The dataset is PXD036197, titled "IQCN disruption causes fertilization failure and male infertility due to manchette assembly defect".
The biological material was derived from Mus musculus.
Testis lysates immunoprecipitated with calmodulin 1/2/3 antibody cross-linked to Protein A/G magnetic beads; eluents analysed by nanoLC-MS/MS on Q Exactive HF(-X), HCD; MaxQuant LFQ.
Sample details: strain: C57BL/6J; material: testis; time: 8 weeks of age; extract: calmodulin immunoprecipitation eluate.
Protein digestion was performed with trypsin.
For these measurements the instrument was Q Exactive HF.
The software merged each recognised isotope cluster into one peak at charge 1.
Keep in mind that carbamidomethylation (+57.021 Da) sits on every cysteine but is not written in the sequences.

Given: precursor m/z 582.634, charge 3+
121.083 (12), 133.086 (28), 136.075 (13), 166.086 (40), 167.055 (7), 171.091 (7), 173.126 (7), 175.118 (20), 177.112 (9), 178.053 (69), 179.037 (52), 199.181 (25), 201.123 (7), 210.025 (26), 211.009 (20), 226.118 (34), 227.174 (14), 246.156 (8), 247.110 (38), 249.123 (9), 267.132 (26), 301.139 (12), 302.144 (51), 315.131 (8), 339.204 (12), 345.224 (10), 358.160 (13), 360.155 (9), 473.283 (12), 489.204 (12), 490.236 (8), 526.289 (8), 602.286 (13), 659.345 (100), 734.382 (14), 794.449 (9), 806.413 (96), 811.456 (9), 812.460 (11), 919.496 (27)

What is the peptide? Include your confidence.
1. ILEDMPQIFGEQVAR, confident, 99%

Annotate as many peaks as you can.
659.35 → y6
806.41 → y7
919.50 → y8
199.18 → a2
175.12 → y1
227.17 → b2
358.16 → internal LED
602.29 → b5
473.28 → y4
489.20 → internal LEDM
339.20 → internal PQI
345.22 → y3
315.13 → internal GEQ
246.16 → y2

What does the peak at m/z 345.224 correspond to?
For m/z 345.224, the assignment is y3: the last 3 residues (VAR), charge 1+.

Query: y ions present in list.
y1, y2, y3, y4, y6, y7 and y8.

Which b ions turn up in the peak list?
b2 and b5.

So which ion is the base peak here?
That's y6 at m/z 659.345, in other words the last 6 residues (GEQVAR), charge 1+.